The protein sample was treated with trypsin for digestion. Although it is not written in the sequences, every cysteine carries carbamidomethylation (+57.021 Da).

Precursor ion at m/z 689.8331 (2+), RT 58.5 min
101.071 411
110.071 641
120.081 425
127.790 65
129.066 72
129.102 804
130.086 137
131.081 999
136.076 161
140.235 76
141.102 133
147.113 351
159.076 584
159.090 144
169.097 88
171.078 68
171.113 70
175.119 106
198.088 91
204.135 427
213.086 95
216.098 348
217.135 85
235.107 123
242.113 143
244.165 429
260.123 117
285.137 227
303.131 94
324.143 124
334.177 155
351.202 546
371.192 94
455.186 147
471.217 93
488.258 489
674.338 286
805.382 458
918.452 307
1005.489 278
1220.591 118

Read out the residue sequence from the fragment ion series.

Precursor m/z 689.8331, charge 2+, neutral mass 1377.652 Da.

In the y series, reading runs from the C-terminus and begins at water plus a proton (19.018):
y1 147.113: +128.095 = K
y2 204.135: +57.022 = G
y3 351.202: +147.067 = F
y4 488.258: +137.056 = H
y5 674.338: +186.080 = W
y6 805.382: +131.044 = M
y7 918.452: +113.070 = L/I
y8 1005.489: +87.037 = S
y10 1220.591: +215.102 = a gap, perhaps N + T, or Q + S
What remains between the final y ion and the whole peptide (MH+)? 158.07 = a gap, perhaps A + S, or G + T

From a start of one proton (1.007), the b ions read from the N-terminal end:
b2 159.076: +158.069 = a gap, perhaps A + S, or G + T
b3 260.123: +101.047 = T

The complement of y 1005.489 lies 114.05 from b 260.123: N

Partial sequence: {158.069}TNSLMWHFGK. L stands for leucine or isoleucine, which have the same mass.

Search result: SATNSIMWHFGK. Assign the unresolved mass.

Gap 158.069 -> SA (158.069)
Total: 1377.650 Da calculated, 1377.652 Da from the precursor.

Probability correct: 0.99
Fragment matches: a(2) = 131.081, y(1)-H2O = 129.102, imm(H) = 110.071, b(2) = 159.076, y(3) = 351.202, y(4) = 488.258, y(6) = 805.382, y(2) = 204.135, imm(F) = 120.081, y(1) = 147.113, int(TN) = 216.098, y(7) = 918.452, y(5) = 674.338, y(8) = 1005.489, y(3)-NH3 = 334.177, int(MWH) = 455.186, imm(W) = 159.090, b(3)-H2O = 242.113, y(1)-NH3 = 130.086, int(WH) = 324.143, y(10) = 1220.591, b(3) = 260.123, int(TNS) = 303.131, int(TN-H2O) = 198.088